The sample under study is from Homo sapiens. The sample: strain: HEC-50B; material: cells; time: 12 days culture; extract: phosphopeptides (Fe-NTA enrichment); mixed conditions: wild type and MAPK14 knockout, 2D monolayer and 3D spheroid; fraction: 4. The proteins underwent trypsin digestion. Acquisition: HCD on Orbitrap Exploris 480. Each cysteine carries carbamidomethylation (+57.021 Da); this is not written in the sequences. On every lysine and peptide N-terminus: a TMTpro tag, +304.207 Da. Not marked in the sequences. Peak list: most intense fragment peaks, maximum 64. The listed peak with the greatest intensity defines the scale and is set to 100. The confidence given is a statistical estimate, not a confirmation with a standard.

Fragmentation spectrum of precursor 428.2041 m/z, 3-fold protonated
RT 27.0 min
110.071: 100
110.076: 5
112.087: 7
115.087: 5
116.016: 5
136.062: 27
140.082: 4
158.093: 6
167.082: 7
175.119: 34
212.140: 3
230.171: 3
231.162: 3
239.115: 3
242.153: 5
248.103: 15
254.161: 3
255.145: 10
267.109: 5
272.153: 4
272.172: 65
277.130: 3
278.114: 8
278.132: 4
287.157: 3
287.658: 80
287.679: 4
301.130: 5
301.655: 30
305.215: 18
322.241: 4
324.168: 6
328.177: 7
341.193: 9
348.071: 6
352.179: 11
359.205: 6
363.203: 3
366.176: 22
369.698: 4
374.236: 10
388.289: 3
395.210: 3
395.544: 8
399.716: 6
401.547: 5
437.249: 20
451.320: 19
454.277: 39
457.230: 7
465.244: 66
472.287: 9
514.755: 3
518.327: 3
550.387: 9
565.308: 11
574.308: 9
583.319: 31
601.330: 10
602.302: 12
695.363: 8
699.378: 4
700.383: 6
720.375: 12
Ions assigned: 175.119 = y1+ | 272.172 = y2+ | 465.244 = b1+ | 602.302 = b2+ | 301.655 = b2++ | 366.176 = b3++ | 158.093 = y1-NH3+ | 254.161 = y2-H2O+ | 255.145 = y2-NH3+ | 341.193 = y3-H3PO4+ | 454.277 = y4-H3PO4+ | 583.319 = y5-H3PO4+ | 720.375 = y6-H3PO4+ | 457.230 = b5-H3PO4++ | 437.249 = a1+ | 574.308 = a2+ | 395.544 = p-H3PO4+++ | 239.115 = internal HE-CO | 267.109 = internal HE | 110.071 = imm(H) | 112.087 = imm(R-NH3) | 305.215 = intact tag
First choice: CHELS(+79.97)PR
Estimated confidence: near certain, 99%
PTMs: phosphorylation on S5; Chemical formula: C44[13C]7H85N14[15N]2O18PS; Precursor mass error: +3.4 ppm; Intensity explained: 60%; Backbone bonds with an ion: 5 of 6; Source protein: Testin (TES, Q9UGI8)